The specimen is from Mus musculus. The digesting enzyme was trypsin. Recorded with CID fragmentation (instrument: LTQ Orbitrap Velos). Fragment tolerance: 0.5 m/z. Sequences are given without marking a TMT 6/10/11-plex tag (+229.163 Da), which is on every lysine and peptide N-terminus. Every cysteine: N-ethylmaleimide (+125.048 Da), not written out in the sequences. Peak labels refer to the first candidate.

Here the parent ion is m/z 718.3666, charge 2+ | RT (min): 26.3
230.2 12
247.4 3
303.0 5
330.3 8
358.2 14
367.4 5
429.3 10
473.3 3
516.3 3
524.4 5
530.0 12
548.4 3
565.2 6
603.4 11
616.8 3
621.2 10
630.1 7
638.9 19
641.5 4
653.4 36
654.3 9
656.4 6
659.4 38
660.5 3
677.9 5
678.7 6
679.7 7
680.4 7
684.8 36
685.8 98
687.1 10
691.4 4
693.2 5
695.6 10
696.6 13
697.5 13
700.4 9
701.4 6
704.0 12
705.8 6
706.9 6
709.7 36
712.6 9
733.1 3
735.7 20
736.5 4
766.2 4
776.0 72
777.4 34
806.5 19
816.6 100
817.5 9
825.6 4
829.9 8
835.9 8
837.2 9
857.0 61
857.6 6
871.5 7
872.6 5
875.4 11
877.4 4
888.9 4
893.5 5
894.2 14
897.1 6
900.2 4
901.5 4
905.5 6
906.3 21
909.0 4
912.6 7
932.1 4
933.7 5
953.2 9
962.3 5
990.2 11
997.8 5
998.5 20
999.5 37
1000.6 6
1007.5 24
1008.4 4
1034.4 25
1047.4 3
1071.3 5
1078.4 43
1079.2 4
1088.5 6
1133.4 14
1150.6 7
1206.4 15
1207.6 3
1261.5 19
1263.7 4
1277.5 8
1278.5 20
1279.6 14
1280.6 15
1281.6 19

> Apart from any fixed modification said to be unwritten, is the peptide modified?
No, none.

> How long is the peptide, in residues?
Length: 9 residues.

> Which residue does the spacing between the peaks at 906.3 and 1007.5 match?
Gap: 101.2 | Match: threonine (T) | Residue mass: 101.0

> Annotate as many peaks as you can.
303.0	y2
630.1	y4
777.4	y5
906.3	y6
1007.5	y7
1078.4	y8
358.2	b1
429.3	b2
530.0	b3
659.4	b4
806.5	b5
1034.4	b6
1133.4	b7
1261.5	b8
330.3	a1
709.7	precursor-H2O 2+
660.5	b4 iso1
1008.4	y7 iso1

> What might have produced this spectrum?
QATEFCVQR (confidence 0.99)

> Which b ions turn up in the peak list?
b1, b2, b3, b4, b5, b6, b7 and b8.

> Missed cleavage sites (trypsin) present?
Count: 0.

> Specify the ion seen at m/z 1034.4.
m/z 1034.4 is due to b6, that is, the first 6 residues (QATEFC), charge 1+.